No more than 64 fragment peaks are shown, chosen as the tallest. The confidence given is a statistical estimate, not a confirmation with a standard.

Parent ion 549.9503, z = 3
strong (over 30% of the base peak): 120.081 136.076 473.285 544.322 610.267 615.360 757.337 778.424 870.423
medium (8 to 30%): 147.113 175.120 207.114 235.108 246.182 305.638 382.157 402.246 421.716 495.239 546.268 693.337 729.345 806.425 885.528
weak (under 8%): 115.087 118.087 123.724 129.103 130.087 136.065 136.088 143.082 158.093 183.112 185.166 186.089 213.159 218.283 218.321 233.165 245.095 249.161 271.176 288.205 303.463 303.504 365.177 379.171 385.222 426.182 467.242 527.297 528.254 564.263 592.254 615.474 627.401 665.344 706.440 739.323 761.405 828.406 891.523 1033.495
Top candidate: PM[Oxidation]HLDFIYAAANLR
How sure: 95%
Other possibilities: n/a
PTMs: oxidation on M2; Molecular formula: C75H114N20O20S; Intensity explained: 84%; Source protein: E1 ubiquitin-activating enzyme (Uba1, Q8T0L3); Position in protein: 894-907; Measured neutral mass: 1646.829 Da
Annotated peaks: {"115.087": "internal-AA-CO", "120.081": "imm F", "136.076": "imm Y", "143.082": "internal-AA", "158.093": "y1-NH3", "175.120": "y1", "186.089": "internal-AN", "207.114": "internal-YA-CO", "235.108": "internal-YA", "245.095": "b2", "271.176": "y2-NH3", "288.205": "y2", "305.638": "b5^2", "379.171": "b6^2", "382.157": "b3", "385.222": "y3-NH3", "402.246": "y3", "467.242": "a4", "473.285": "y4", "495.239": "b4", "527.297": "y5-NH3", "544.322": "y5", "546.268": "b5-CH4SO", "592.254": "b5-H2O", "610.267": "b5", "615.360": "y6", "693.337": "b6-CH4SO", "729.345": "a6", "739.323": "b6-H2O", "757.337": "b6", "761.405": "y7-NH3", "778.424": "y7", "806.425": "b7-CH4SO", "870.423": "b7", "1033.495": "b8"}

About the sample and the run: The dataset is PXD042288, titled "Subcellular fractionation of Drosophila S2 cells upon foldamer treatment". Sample organism: Drosophila melanogaster. Experimental condition: material: cultured cells; medium: Schneider's Drosophila medium; time: 48 h. Protein digestion was performed with trypsin. Instrument: Q Exactive HF; fragmentation: HCD.